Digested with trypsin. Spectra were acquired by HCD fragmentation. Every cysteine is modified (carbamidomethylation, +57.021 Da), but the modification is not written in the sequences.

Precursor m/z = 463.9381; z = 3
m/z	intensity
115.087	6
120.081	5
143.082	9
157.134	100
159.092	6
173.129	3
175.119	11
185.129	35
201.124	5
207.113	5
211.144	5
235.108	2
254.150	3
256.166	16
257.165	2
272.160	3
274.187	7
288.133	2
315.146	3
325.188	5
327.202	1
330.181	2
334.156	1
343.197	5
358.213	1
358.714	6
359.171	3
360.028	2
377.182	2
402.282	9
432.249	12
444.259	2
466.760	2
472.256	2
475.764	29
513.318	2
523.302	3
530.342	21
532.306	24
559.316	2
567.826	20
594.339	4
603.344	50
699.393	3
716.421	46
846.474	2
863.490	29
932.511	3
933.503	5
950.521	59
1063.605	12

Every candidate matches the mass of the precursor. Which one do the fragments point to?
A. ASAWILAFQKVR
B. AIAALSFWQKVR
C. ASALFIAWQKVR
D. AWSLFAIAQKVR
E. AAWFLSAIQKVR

B. b and y ions that find a matching peak: 4 for A, 17 for B, 8 for C, 4 for D and 5 for E.

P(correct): 0.99
Fragment matches: [(157.134, "a2"), (950.521, "y7"), (603.344, "y10²⁺"), (716.421, "y5"), (185.129, "b2"), (863.490, "y6"), (475.764, "y7²⁺"), (532.306, "y8²⁺"), (530.342, "y4"), (567.826, "y9²⁺"), (256.166, "b3"), (1063.605, "y8"), (432.249, "y6²⁺"), (175.119, "y1"), (402.282, "y3"), (143.082, "int AA"), (274.187, "y2"), (115.087, "int AA-CO"), (358.714, "y5²⁺"), (159.092, "immonium W"), (933.503, "y7-NH3"), (207.113, "int SF-CO"), (120.081, "immonium F"), (343.197, "int AALS"), (201.124, "int LS"), (594.339, "y10-H2O²⁺"), (272.160, "int ALS"), (523.302, "y8-H2O²⁺"), (932.511, "y7-H2O"), (315.146, "int WQ"), (254.150, "int ALS-H2O"), (173.129, "int LS-CO"), (699.393, "y5-NH3"), (513.318, "y4-NH3"), (235.108, "int SF"), (559.316, "y9-NH3²⁺"), (466.760, "y7-H2O²⁺"), (334.156, "int FW"), (327.202, "b4")]